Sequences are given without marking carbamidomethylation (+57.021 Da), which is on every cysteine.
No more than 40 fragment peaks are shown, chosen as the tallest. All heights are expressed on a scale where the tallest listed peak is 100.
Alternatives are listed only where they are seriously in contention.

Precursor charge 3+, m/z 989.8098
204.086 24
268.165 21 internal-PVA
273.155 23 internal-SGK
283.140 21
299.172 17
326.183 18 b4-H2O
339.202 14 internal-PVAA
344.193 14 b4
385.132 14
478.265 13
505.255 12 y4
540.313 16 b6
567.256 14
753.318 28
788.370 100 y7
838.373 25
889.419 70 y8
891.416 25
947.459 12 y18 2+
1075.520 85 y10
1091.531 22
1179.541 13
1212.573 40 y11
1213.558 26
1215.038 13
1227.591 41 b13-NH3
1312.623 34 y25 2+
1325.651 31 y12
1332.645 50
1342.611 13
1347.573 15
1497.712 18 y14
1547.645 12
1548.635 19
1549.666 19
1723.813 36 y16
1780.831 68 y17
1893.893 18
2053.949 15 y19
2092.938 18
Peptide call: ASGKPVAATMCIGPEGDLHSVTPGECAVR
Confidence: 90%
PTMs: only the fixed ones
Elemental formula: C123H203N37O42S3
Error: +0.9 ppm
Matched intensity: 61%
Bond coverage: 13 of 28
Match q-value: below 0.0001
Observed mass: 2966.408 Da
Residues whose order the peaks leave open: A1-K4, P5-V6, A7-M10, P14-E15, G16-D17, S20-V21, P23-E25, C26-R29

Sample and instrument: Sample species: Ovis aries. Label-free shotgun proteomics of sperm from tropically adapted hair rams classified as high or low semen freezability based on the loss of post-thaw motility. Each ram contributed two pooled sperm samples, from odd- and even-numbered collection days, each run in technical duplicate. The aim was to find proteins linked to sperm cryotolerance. The sample: strain: hair sheep. The protease used was trypsin. Measured on Q Exactive Plus.